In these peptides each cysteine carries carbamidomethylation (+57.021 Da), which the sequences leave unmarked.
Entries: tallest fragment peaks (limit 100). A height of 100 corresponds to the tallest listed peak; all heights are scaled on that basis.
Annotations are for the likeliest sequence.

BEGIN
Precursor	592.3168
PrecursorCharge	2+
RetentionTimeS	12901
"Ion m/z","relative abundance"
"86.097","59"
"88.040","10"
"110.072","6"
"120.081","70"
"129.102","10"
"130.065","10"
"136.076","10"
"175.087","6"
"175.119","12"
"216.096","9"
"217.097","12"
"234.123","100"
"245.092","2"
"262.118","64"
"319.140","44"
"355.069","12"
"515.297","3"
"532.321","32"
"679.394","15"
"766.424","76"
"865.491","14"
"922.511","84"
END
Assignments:
175.119: y1 +R
532.321: y4 +PLF
679.394: y5 +F
766.424: y6 +S
865.491: y7 +V
922.511: y8 +G
262.118: b2 +NF
319.140: b3 +G
515.297: y4-NH3
245.092: b2-NH3
234.123: a2
86.097: L/I immonium
120.081: F immonium
What it could be:
- NFGVSFPLFR: firm
Modifications: none
Molecular formula: C58H82N14O13
Calculated monoisotopic mass: 1182.6186 Da
Error: +0.4 ppm
Intensity explained: 87%
Protein: Glutathione peroxidase (gpx, Q88LQ5)
Protein positions: 86-95
Precursor neutral mass: 1182.619 Da
Order taken from the database: N1-F2, P7-F9

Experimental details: Species sampled: Pseudomonas putida KT2440. Conditions of this sample: strain: PaW85 (KT2440 isogenic); material: whole cells; genotype: rluA deletion; medium: M9 glucose + casamino acids; time: mid-log phase. Proteins were subjected to digestion with trypsin. Measured on LTQ Orbitrap XL.